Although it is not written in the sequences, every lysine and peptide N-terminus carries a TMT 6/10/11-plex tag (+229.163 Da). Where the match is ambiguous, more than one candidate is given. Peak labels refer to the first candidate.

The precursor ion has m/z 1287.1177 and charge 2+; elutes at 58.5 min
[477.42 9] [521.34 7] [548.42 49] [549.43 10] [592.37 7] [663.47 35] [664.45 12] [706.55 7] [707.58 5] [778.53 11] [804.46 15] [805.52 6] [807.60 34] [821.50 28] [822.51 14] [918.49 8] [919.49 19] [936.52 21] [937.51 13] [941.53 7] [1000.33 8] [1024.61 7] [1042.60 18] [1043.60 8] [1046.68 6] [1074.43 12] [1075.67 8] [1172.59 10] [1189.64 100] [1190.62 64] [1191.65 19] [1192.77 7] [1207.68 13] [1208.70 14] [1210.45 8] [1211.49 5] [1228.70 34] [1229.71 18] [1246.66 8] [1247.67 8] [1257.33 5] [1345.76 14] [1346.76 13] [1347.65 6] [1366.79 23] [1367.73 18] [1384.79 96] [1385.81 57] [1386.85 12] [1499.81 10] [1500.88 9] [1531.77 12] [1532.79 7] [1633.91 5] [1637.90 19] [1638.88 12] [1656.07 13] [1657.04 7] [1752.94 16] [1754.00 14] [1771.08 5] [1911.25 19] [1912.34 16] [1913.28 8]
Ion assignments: y2 +TK 477.42 | y3 +A 548.42 | y4 +D 663.47 | y5 +D 778.53 | y6 +Y 941.53 | y7 +T 1042.60 | y8 +W 1228.70 | y10 +GV 1384.79 | y11 +D 1499.81 | y13 +GV 1656.07 | y14 +N[Ammonia-loss] 1752.94 | b2 +QY 521.34 | b3 +A 592.37 | b4 +N 706.55 | b5 +D 821.50 | b6 +N[Ammonia-loss] 918.49 | b9 +GVD 1189.64 | b10 +G 1246.66 | b11 +V 1345.76 | b12 +W 1531.77 | y7-H2O 1024.61 | y10-H2O 1366.79 | y13-H2O 1637.90 | b5-NH3 804.46 | b9-NH3 1172.59 | a8 1046.68 | y3+i 549.43 | b5-NH3+i 805.52 | b5+i 822.51 | y7+i 1043.60 | b9+i 1190.62 | y8+i 1229.71 | b10+i 1247.67 | b11+i 1346.76 | y10+i 1385.81 | y11+i 1500.88 | b12+i 1532.79 | y13+i 1657.04 | y14+i 1754.00
Matches:
#1 QYANDN[Ammonia-loss]GVDGVWTYDDATK (confidence 0.80)
#2 QYAN[Ammonia-loss]DNGVDGVWTYDDATK (confidence 0.05)
These differ only in where the modification sits.
Source protein: Immunoglobulin G-binding protein G (spg, P06654)
Residues: 328-346
Species: Streptococcus sp.

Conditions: The sample was obtained from Homo sapiens. Recorded for this sample: extract: KDM4C chromatin immunoprecipitation (RIME). Digestion protease: trypsin. Mass spectrometer LTQ Orbitrap Velos, fragmentation CID. Fragments were measured at unit resolution, so match them within 0.5 m/z.